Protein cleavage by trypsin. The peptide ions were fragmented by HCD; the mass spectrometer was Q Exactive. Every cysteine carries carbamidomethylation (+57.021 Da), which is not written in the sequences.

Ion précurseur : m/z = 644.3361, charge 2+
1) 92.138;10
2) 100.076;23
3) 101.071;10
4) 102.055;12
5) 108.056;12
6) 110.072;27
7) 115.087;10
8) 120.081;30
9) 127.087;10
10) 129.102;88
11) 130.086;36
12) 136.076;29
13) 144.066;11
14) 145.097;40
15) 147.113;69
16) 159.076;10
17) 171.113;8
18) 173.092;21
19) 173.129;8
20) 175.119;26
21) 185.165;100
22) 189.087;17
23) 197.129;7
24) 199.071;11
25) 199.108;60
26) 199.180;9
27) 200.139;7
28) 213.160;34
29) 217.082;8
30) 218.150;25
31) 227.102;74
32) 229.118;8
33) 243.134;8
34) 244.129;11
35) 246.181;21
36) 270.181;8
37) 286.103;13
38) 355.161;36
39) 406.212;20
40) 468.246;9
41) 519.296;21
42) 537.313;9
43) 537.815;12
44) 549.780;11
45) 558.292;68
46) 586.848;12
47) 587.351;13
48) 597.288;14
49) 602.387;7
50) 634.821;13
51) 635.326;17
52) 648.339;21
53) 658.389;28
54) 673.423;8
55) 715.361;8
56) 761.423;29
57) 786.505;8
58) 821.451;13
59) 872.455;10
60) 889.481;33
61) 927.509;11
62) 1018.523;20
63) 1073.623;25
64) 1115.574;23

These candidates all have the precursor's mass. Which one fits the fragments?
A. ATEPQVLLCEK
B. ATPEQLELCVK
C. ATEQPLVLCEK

B. How many b and y ions does each candidate match? 6 for A, 11 for B and 6 for C.

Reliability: 0.99
Peak assignments:
  129.102 y(1)-H2O
  147.113 y(1)
  558.292 y(9)++
  145.097 a(2)
  130.086 y(1)-NH3
  355.161 internal PEQ
  889.481 y(7)
  761.423 y(6)
  1115.574 y(9)
  648.339 y(5)
  519.296 y(4)
  246.181 y(2)
  173.092 b(2)
  406.212 y(3)
  1018.523 y(8)
  635.326 precursor-H2O++
  597.288 internal PEQLE
  102.055 imm(E)
  549.780 y(9)-NH3++
  101.071 imm(Q)
  872.455 y(7)-NH3
  468.246 internal PEQL
Likely co-fragmented peptide: IVGTELAKDIVK, charge 2, m/z 643.39; its peaks: b(2) 213.160, b(3) 270.181, y(5) 602.387, y(6) 673.423, y(7) 786.505, b(9) 927.509, y(10) 1073.623